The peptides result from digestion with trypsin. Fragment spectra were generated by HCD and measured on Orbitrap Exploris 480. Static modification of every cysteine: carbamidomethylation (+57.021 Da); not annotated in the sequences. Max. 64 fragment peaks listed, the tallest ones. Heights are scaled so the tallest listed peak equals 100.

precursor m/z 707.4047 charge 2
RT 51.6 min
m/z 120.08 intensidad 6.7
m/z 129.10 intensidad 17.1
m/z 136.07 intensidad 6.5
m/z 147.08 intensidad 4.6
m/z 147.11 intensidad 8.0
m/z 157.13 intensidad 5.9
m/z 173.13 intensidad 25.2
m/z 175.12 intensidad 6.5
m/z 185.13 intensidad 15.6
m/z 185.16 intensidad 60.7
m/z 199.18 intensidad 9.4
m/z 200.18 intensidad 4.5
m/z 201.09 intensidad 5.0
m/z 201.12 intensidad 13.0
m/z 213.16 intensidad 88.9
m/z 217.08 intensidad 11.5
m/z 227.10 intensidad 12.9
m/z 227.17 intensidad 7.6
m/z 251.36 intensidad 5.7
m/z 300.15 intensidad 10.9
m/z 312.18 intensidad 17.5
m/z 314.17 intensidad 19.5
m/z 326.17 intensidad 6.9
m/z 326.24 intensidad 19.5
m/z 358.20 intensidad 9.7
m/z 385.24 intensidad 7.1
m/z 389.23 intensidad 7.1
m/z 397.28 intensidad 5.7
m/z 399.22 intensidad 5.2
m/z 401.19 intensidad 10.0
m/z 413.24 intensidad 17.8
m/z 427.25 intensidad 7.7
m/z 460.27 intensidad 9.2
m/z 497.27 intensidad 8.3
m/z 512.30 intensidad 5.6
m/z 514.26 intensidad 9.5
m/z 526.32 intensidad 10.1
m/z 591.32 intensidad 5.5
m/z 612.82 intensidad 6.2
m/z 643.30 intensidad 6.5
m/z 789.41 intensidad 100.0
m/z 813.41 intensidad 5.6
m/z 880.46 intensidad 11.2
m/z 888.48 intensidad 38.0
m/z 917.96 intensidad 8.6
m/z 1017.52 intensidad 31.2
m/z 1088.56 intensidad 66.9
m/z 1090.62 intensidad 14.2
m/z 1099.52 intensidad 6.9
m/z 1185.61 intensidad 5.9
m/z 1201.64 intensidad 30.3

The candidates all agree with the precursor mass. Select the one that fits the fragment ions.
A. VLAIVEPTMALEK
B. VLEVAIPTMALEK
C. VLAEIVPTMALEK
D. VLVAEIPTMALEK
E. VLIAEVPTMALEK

Candidate E.

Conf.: very high
Fragment annotation:
| m/z | ion |
|---|---|
| 129.10 | y1-H2O |
| 147.11 | y1 |
| 157.13 | internal IA-CO |
| 185.13 | internal IA |
| 185.16 | a2 |
| 199.18 | internal LI-CO |
| 201.09 | internal AE |
| 213.16 | b2 |
| 227.17 | internal LI |
| 300.15 | internal AEV |
| 314.17 | internal IAE |
| 326.17 | internal EVP |
| 326.24 | b3 |
| 389.23 | y3 |
| 397.28 | b4 |
| 401.19 | internal PTMA |
| 413.24 | internal IAEV |
| 427.25 | internal LIAE |
| 460.27 | y4 |
| 514.26 | internal PTMAL |
| 526.32 | b5 |
| 591.32 | y5 |
| 789.41 | y7 |
| 888.48 | y8 |
| 1017.52 | y9 |
| 1088.56 | y10 |
| 1201.64 | y11 |